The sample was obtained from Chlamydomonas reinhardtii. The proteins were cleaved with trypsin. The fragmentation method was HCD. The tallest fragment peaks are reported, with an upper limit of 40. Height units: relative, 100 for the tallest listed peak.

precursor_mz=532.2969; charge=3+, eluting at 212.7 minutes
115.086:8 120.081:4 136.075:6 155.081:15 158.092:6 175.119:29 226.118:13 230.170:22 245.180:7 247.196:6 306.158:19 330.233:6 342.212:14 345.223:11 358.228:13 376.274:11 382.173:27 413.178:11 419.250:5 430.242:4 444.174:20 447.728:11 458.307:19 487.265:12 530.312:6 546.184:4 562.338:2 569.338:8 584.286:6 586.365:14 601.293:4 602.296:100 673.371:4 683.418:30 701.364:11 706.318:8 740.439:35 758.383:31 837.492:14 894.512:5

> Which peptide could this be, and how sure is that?
[TMT6plex]-QEDVGPGPQLAVR (99%)

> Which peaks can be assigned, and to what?
155.081 [internal GP] | 158.092 [y1-17] | 175.119 [y1] | 226.118 [internal PQ] | 230.170 [whole tag] | 330.233 [a1] | 342.212 [y6^2] | 345.223 [y3] | 358.228 [b1] | 419.250 [y8^2] | 458.307 [y4] | 487.265 [b2] | 569.338 [y5-17] | 584.286 [b3-18] | 586.365 [y5] | 602.296 [b3] | 673.371 [a4] | 683.418 [y6] | 701.364 [b4] | 740.439 [y7] | 758.383 [b5] | 837.492 [y8] | 894.512 [y9]